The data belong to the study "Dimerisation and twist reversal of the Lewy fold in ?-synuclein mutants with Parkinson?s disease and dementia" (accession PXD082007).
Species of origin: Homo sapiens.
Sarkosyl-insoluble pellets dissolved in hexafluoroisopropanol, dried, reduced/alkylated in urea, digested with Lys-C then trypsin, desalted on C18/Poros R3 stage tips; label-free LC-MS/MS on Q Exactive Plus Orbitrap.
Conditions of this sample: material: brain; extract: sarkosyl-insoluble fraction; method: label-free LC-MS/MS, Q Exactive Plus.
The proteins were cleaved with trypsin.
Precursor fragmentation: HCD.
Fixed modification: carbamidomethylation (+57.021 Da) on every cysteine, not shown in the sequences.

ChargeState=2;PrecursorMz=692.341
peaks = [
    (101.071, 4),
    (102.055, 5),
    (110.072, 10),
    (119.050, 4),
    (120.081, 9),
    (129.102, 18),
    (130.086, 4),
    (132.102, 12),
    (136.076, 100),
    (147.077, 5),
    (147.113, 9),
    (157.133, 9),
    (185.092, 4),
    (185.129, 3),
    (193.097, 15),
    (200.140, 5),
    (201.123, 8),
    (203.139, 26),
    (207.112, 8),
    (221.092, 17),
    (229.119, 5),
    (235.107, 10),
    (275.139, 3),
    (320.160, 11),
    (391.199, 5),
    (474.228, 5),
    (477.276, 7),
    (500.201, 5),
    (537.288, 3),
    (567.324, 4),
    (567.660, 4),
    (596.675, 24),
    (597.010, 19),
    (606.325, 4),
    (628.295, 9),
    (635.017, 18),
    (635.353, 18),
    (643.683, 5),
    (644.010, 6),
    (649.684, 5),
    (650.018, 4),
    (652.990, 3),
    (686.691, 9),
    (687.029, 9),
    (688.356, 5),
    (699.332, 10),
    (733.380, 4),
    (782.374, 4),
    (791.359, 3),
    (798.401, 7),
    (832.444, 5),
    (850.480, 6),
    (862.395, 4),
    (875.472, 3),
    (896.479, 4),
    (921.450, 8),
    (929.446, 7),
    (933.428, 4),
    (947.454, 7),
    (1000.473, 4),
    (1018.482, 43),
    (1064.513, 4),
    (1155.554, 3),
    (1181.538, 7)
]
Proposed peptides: {"GYVAKSPDEAYAI": 0.99}
Calculated mass: 1382.6718 Da
Backbone bonds with an ion: 8 of 12
Source protein: Succinate--CoA ligase [ADP-forming] subunit beta, mitochondrial (SUCLA2, Q9P2R7)
Residues whose order the peaks leave open: G1-Y2, K5-S6, P7-E9
Marked peaks:
y1: 132.102
y2: 203.139
b2: 221.092
b3: 320.160
b4: 391.199
b6: 606.325
b9: 947.454
b9²⁺: 474.228
b10: 1018.482
b11: 1181.538
y2-H2O: 185.129
b10-H2O: 1000.473
a2: 193.097
internal-SP: 185.092
internal-AK: 200.140
internal-AY-CO: 207.112
internal-AY: 235.107
Imm-E: 102.055
Imm-Y: 136.076